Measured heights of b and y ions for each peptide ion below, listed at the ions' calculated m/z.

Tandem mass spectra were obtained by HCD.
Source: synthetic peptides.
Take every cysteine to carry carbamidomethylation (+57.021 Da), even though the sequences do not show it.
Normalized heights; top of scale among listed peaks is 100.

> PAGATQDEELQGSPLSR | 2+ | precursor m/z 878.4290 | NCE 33
169.097 ... 70 = b_2,
175.119 ... 42 = y_1,
226.119 ... 97 = b_3,
262.151 ... 22 = y_2,
297.156 ... 70 = b_4,
375.235 ... 10 = y_3,
398.203 ... 24 = b_5,
472.288 ... 100 = y_4,
526.262 ... 21 = b_6,
559.320 ... 26 = y_5,
616.341 ... 93 = y_6,
641.289 ... 33 = b_7,
744.400 ... 71 = y_7,
770.332 ... 11 = b_8,
857.484 ... 64 = y_8,
899.374 ... 15 = b_9,
986.527 ... 60 = y_9,
1012.458 ... 11 = b_10,
1115.569 ... 72 = y_10,
1230.596 ... 80 = y_11,
1358.655 ... 69 = y_12,
1459.702 ... 65 = y_13,
1530.740 ... 18 = y_14,
1587.761 ... 49 = y_15,
1658.798 ... 15 = y_16

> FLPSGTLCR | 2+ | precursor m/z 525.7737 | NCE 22
261.160 ... 10 = b_2,
358.213 ... 1 = b_3,
395.697 ... 100 = y_7^2,
445.245 ... 1 = b_4,
448.234 ... 1 = y_3,
452.239 ... 1 = y_8^2,
549.281 ... 1 = y_4,
606.303 ... 2 = y_5,
693.335 ... 2 = y_6,
790.388 ... 27 = y_7

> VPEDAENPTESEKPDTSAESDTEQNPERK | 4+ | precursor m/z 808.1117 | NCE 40
147.113 ... 6 = y_1,
197.128 ... 19 = b_2,
265.158 ... 10 = y_4^2,
303.214 ... 29 = y_2,
322.180 ... 4 = y_5^2,
326.171 ... 7 = b_3,
432.257 ... 6 = y_3,
441.198 ... 11 = b_4,
501.254 ... 8 = y_8^2,
529.309 ... 100 = y_4,
641.278 ... 13 = b_6,
643.352 ... 59 = y_5,
702.323 ... 4 = y_12^2,
745.840 ... 3 = y_13^2,
755.321 ... 28 = b_7,
771.411 ... 49 = y_6,
796.363 ... 8 = y_14^2,
853.877 ... 3 = y_15^2,
900.453 ... 27 = y_7,
902.403 ... 28 = y_16^2,
966.451 ... 9 = y_17^2,
1001.501 ... 34 = y_8,
1057.456 ... 4 = b_20^2,
1074.488 ... 9 = y_19^2,
1116.528 ... 19 = y_9,
1203.560 ... 34 = y_10,
1238.060 ... 7 = y_22^2,
1332.603 ... 19 = y_11,
1403.640 ... 10 = y_12,
1490.672 ... 7 = y_13,
1591.719 ... 6 = y_14,
1803.799 ... 13 = y_16

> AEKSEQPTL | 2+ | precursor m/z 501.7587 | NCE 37
132.102 ... 48 = y_1,
201.087 ... 61 = b_2,
233.150 ... 97 = y_2,
329.182 ... 17 = b_3,
330.202 ... 100 = y_3,
337.161 ... 14 = b_6^2,
416.214 ... 28 = b_4,
545.257 ... 28 = b_5,
673.315 ... 96 = b_6,
802.430 ... 27 = y_7